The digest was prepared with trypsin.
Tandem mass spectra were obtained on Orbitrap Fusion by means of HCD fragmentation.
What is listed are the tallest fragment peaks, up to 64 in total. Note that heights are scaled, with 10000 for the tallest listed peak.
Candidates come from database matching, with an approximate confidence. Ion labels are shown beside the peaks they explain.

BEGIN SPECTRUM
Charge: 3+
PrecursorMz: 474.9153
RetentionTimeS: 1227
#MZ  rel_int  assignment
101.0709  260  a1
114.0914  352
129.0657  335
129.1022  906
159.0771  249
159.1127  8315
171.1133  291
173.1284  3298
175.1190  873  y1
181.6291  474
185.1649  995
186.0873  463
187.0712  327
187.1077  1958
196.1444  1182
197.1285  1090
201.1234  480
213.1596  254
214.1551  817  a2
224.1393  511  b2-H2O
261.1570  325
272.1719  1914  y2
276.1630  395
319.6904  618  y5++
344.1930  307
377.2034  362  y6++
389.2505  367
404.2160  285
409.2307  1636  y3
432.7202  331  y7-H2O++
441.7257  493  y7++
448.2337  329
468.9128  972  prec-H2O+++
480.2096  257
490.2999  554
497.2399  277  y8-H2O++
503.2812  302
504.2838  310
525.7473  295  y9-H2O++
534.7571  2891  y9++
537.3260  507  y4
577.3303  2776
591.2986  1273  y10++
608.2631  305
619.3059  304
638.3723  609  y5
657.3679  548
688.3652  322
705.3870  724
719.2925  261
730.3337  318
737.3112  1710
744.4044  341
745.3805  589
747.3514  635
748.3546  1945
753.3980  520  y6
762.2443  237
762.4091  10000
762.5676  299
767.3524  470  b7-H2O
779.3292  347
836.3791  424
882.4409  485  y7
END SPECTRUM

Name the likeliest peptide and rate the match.
QILGEEDTKHPR (0.99)

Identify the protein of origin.
Varicose-related protein (VCR, Q9LTT9), residues 272 to 283 (not unique: other genes encoding it, 7).

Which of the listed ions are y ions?
y1, y2, y3, y4, y5, y6, y7, y9 and y10.

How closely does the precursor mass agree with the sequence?
The error is -1.6 ppm, given a calculated m/z of 474.9160.

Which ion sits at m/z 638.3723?
The ion y5 accounts for m/z 638.3723: the last 5 residues (TKHPR), charge 1+.